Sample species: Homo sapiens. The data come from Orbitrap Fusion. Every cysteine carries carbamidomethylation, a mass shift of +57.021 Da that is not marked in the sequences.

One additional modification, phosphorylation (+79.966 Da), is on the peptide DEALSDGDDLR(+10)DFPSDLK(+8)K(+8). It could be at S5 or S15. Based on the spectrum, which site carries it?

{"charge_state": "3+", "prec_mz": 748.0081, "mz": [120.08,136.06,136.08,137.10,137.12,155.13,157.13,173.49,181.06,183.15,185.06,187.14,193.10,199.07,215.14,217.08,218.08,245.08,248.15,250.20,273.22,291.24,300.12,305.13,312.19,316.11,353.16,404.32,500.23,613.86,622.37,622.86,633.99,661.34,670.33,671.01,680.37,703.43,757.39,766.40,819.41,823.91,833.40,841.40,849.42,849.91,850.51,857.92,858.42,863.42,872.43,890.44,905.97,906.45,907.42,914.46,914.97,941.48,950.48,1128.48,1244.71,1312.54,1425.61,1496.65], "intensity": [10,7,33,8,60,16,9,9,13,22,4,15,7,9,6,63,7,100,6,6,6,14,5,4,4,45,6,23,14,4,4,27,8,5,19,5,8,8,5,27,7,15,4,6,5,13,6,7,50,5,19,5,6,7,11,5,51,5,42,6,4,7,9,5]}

The modification lies on S5, hence DEALS(ph)DGDDLR(+10)DFPSDLK(+8)K(+8). Ion(s) y10²⁺ at 622.86, y6 at 703.43 and y14²⁺ at 823.91: match for S5, no match for S15.

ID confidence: secure, 99%
Fragment annotation:
120.08  imm(F)
137.12  y1-H2O
155.13  y1
217.08  a2
218.08  a2 M+1
245.08  b2
250.20  int. LK(+8)
273.22  y2-H2O
291.24  y2
300.12  int. PSD
316.11  b3
404.32  y3
613.86  y10-H2O²⁺
622.86  y10²⁺
680.37  y11²⁺
703.43  y6
757.39  y13-H2O²⁺
766.40  y13²⁺
823.91  y14²⁺
850.51  y7
858.42  y15-H3PO4²⁺
907.42  y15²⁺
914.97  y16-H3PO4²⁺
950.48  y17-H3PO4²⁺
1244.71  y10